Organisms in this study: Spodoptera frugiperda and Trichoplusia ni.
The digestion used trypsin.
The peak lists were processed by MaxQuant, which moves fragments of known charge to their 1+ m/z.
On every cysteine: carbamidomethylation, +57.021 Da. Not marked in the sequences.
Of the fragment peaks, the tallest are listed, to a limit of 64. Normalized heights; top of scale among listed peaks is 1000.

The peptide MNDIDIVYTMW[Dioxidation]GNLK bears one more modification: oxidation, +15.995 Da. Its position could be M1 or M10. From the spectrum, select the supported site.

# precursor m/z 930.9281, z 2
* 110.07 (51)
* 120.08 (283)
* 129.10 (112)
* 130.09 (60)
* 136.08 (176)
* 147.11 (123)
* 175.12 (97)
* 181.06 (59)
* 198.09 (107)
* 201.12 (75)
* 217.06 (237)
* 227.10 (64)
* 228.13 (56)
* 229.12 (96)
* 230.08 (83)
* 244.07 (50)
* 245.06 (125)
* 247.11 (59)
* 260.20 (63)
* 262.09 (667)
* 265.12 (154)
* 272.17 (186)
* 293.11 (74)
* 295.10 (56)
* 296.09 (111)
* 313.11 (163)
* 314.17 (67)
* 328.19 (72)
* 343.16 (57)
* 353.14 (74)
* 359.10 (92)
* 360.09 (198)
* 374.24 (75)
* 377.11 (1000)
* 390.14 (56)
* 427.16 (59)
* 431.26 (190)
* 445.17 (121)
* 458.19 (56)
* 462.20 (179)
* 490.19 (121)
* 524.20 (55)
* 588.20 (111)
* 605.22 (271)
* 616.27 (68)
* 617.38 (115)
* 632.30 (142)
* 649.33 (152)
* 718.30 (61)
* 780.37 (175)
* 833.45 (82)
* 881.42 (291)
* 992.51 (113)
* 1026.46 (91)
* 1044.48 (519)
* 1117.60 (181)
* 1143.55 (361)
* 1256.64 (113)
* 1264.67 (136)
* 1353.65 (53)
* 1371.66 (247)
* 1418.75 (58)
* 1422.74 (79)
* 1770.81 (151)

M1 accounts for b_2 at 262.09, b_3 at 377.11 and y_8 at 1044.48, which M10 cannot do. The site is M1: M[Oxidation]NDIDIVYTMW[Dioxidation]GNLK.

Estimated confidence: 90%
Ions assigned:
- b_3, 377.11
- b_2, 262.09
- y_8, 1044.48
- y_9, 1143.55
- y_7, 881.42
- b_5, 605.22
- y_11, 1371.66
- b_3-NH3, 360.09
- y_4, 431.26
- a_4, 462.20
- imm(Y), 136.08
- y_6, 780.37
- b_3-CH4SO, 313.11
- int YT, 265.12
- y_5, 649.33
- y_5-NH3, 632.30
- b_2-NH3, 245.06
- y_1, 147.11
- b_4, 490.19
- y_10, 1256.64
- y_1-H2O, 129.10
- b_5-NH3, 588.20
- b_2-CH4SO, 198.09
- int DI, 229.12
- b_3-H2O, 359.10
- int ND, 230.08
- y_3, 374.24
- int DI-CO, 201.12
- int DIV, 328.19
- y_2, 260.20
- y_1-NH3, 130.09
- int YT-H2O, 247.11
- int NDI, 343.16
- int NDID, 458.19
- int NL, 228.13
- int W[Dioxidation]GN, 390.14
- y_11-H2O, 1353.65
- b_2-H2O, 244.07